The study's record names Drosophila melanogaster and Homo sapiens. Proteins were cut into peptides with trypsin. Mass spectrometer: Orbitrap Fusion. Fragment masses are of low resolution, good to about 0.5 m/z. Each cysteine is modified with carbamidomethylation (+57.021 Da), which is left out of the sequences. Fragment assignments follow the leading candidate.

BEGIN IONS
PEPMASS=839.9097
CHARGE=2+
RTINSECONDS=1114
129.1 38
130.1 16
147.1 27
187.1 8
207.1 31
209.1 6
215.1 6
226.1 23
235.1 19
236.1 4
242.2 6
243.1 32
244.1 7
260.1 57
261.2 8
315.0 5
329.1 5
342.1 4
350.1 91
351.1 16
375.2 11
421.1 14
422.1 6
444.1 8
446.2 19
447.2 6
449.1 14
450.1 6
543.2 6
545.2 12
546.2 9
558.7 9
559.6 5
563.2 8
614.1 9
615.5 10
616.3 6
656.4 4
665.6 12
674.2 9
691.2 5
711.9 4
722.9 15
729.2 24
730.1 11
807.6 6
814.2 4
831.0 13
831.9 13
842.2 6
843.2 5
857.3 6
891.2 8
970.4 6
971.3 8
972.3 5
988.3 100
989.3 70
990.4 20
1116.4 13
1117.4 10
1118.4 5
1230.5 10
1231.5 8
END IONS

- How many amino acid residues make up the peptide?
  Peptide length = 15 residues.

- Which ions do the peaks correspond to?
  y1 = 147.1, y2 = 260.1, y3 = 375.2, y4 = 446.2, y8 = 891.2, y9 = 988.3, y11 = 1230.5, y12++ = 665.6, y13++ = 722.9, b2 = 235.1, b3 = 350.1, b4 = 449.1, b5 = 563.2, b6 = 691.2, y1-H2O = 129.1, y2-H2O = 242.2, y2-NH3 = 243.1, y9-H2O = 970.4, y9-NH3 = 971.3, a2 = 207.1, a4 = 421.1, b5-H2O or y5 = 545.2, y10++ or b10-H2O++ = 558.7, b6-NH3 or y6 = 674.2, y10 or b10-H2O = 1116.4, parent-H2O++ = 831.0, b3 isotope = 351.1, y4 isotope = 447.2, y9-NH3 isotope = 972.3, y9 isotope = 989.3, y11 isotope = 1231.5

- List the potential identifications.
  SFDVNKPGCEVADLK
Estimated probability: 99%

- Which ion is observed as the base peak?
  The signal at m/z 988.3 is annotated y9: the last 9 residues (PGCEVADLK), charge 1+.

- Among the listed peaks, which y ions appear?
  y1, y2, y3, y4, y8, y9, y11, y12 and y13.

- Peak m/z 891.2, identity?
  m/z 891.2 is y8: the last 8 residues (GCEVADLK), charge 1+.